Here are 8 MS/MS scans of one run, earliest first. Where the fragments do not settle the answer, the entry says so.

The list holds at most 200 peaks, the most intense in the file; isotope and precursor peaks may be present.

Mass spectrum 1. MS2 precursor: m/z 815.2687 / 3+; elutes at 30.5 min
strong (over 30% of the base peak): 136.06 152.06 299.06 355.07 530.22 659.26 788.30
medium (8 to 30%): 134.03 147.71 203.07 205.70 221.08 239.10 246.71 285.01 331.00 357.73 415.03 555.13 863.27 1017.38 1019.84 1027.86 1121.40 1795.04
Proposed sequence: REEDEENDNDNES(ph)DHDEADS, probability 0.90
Monoisotopic mass: 2442.7841 Da
Intensity explained: 38%
Peak assignments: y(2)-H2O 203.07, y(2) 221.08, b(4) 530.22, b(5) 659.26, b(6) 788.30, b(8) 1017.38, b(17)-H3PO4 2+ 1027.86

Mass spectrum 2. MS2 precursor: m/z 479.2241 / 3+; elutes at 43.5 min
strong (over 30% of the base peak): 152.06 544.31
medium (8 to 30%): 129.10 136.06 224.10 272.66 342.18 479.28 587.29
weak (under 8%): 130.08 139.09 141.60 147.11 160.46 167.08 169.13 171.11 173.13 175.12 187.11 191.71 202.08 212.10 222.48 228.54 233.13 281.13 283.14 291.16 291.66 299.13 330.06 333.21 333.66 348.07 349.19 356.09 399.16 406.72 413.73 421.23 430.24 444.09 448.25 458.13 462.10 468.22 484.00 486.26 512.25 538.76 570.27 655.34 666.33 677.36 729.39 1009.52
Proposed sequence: LGASNS(ph)PGQPNSVK, probability 0.85; LGAS(ph)NSPGQPNSVK, probability 0.10
Same sequence; the site is what is uncertain.
Monoisotopic mass: 1434.6504 Da
Intensity explained: 32%
Peak assignments, taking the likeliest candidate: y(1)-H2O 129.10, y(1)-NH3 130.08, y(1) 147.11, b(2) 171.11, y(5) 2+ 272.66, internal PNS-H2O 281.13, internal PGQ 283.14, internal PNS 299.13, y(3) 333.21, y(8) 2+ 413.73, y(4)-NH3 430.24, b(6)-H3PO4 512.25, y(5) 544.31, y(6)-NH3 655.34, b(8)-H3PO4 666.33, y(7) 729.39, y(10)-H3PO4 1009.52

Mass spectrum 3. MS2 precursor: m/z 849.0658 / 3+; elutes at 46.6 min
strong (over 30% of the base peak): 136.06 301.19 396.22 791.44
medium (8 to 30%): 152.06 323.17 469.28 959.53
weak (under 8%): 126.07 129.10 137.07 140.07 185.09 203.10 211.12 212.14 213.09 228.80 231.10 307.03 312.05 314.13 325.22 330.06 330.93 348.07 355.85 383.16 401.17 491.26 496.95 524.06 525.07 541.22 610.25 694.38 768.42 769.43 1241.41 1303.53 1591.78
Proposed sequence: ETTSGTSTEPVKNSS(ph)PAPPQPAPGK, probability 0.60; ETTSGTSTEPVKNS(ph)SPAPPQPAPGK, probability 0.15
Same sequence; the site is what is uncertain.
Peak assignments, taking the likeliest candidate: y(1)-H2O 129.10, a(2) 203.10, b(2)-H2O 213.09, b(2) 231.10, y(3) 301.19, b(3)-H2O 314.13, internal PPQ 323.17, internal PVK 325.22, y(8) 2+ 396.22, b(4)-H2O 401.17, y(5) 469.28, internal PAPPQ 491.26, y(7) 694.38, y(8) 791.44, y(10) 959.53

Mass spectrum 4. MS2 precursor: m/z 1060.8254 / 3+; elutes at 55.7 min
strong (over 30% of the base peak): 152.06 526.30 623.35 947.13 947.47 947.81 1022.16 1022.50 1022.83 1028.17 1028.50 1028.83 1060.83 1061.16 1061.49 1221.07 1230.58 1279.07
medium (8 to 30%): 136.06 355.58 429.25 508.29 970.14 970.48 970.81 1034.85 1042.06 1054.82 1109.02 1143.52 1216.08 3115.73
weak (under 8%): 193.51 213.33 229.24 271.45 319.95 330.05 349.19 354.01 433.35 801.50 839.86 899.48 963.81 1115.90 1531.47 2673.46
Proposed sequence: SSS(ph)PAGETEGDREPQARPGEGTAPLPPPGQK, probability 0.25; S(ph)SSPAGETEGDREPQARPGEGTAPLPPPGQK, probability 0.20; SS(ph)SPAGETEGDREPQARPGEGTAPLPPPGQK, probability 0.10
Same sequence; the site is what is uncertain.
Peak assignments, taking the likeliest candidate: internal PPPG 349.19, y(4) 429.25, y(5) 526.30, y(6) 623.35, y(18) 2+ 899.48, y(28) 3+ 947.13, y(28) 3+ M+1 947.47, y(28) 3+ M+2 947.81, precursor-H3PO4 3+ 1028.17, precursor-H3PO4 3+ M+1 1028.50, precursor-H3PO4 3+ M+2 1028.83, y(20) 2+ 1042.06, precursor-H2O 3+ 1054.82, precursor 3+ 1060.83, precursor 3+ M+1 1061.16, precursor 3+ M+2 1061.49, b(25)-H3PO4 2+ 1230.58

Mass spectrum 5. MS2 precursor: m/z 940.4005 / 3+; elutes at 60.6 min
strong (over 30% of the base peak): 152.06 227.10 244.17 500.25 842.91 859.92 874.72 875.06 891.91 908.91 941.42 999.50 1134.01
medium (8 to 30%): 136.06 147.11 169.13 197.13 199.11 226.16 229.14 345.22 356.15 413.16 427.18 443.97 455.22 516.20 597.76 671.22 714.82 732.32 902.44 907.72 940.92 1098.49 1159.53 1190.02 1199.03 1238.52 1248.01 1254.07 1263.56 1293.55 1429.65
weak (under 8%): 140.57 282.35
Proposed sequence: VPEEAAQDRPMS(ph)PGDC(cam)PPETTETPK, probability 0.90
Monoisotopic mass: 2818.1827 Da
Intensity explained: 37%
Peak assignments: y(1) 147.11, a(2) 169.13, b(2) 197.13, y(2)-H2O 226.16, y(2) 244.17, y(3) 345.22, internal PEE 356.15, internal PEEA 427.18, b(4) 455.22, y(9) 2+ 500.25, y(13) 2+ 714.82, y(8) 902.44, y(9) 999.50, y(20)-H3PO4 2+ 1098.49, y(21)-H3PO4 2+ 1134.01, y(10) 1159.53, y(22)-H2O 2+ 1238.52

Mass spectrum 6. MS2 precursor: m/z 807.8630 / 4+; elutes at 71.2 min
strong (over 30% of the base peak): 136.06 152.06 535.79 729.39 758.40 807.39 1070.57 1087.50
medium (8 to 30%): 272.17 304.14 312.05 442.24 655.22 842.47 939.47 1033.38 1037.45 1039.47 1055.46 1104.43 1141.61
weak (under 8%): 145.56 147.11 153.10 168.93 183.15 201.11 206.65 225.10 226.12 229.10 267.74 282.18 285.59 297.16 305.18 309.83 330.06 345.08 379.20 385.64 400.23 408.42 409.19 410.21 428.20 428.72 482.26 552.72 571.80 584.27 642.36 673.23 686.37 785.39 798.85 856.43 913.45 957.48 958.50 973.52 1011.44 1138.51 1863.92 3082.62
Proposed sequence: SPHSPS(ph)PIATPPSQSSSC(cam)SDAPMLSTVHSAK, probability 0.80; SPHS(ph)PSPIATPPSQSSSC(cam)SDAPMLSTVHSAK, probability 0.10; S(ph)PHSPSPIATPPSQSSSC(cam)SDAPMLSTVHSAK, probability 0.10
Same sequence; the site is what is uncertain.
Peak assignments, taking the likeliest candidate: y(1) 147.11, internal PM-CO 201.11, internal HS 225.10, internal PM 229.10, internal PIA 282.18, b(3)-H2O 304.14, y(3) 305.18, b(7) 2+ 385.64, b(4) 409.19, b(9)-H3PO4 2+ 428.72, y(4) 442.24, y(10) 2+ 535.79, internal PPSQSS 584.27, y(6) 642.36, b(6)-H2O 655.22, b(6) 673.23, y(7) 729.39, b(8)-H3PO4 785.39, y(8) 842.47, b(9)-H3PO4 856.43, b(10)-H3PO4 957.48, y(9) 973.52, b(10)-H2O 1037.45, b(10) 1055.46, y(10) 1070.57, y(21) 2+ 1087.50, y(11) 1141.61

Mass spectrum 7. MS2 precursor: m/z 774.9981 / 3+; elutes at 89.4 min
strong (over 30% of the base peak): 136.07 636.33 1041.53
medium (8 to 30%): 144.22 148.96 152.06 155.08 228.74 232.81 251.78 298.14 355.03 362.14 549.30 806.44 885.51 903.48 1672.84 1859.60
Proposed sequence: YSEWTSPAEDSS(ph)PGISLSSSR, probability 0.25; YSEWTS(ph)PAEDSSPGISLSSSR, probability 0.20; YSEWTSPAEDS(ph)SPGISLSSSR, probability 0.05; YS(ph)EWTSPAEDSSPGISLSSSR, probability 0.05
Same sequence; the site is what is uncertain.
Peak assignments, taking the likeliest candidate: internal PAE 298.14, b(3)-H2O 362.14, y(5) 549.30, y(6) 636.33, y(8) 806.44, y(9) 903.48

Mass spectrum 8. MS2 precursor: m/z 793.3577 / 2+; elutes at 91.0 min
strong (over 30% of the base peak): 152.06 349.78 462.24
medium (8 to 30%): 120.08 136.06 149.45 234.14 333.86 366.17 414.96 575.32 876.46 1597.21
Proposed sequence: QNS(ph)VNSGMLLPMSK, probability 0.50; QNSVNS(ph)GMLLPMSK, probability 0.40
Same sequence; the site is what is uncertain.
Peak assignments, taking the likeliest candidate: y(2) 234.14, y(4) 462.24, y(5) 575.32, y(8) 876.46

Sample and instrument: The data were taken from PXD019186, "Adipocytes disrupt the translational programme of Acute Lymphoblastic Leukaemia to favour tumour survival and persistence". Taxon: Homo sapiens. The study asks how bone marrow adipocytes change the signalling of acute lymphoblastic leukaemia cells. Nalm-6 cells were co-cultured with 3T3-L1 adipocytes or pre-adipocytes for 24 or 72 h, then profiled by label-free phosphoproteomics. There were two biological replicates per condition, each injected twice. Sample details: strain: Nalm-6; material: leukaemia cells isolated from co-culture; health: acute lymphoblastic leukaemia; medium: RPMI 1640 with 10% FBS; extract: phosphopeptides (TiO2 enrichment). Protein cleavage by trypsin. MS/MS acquired on Q Exactive.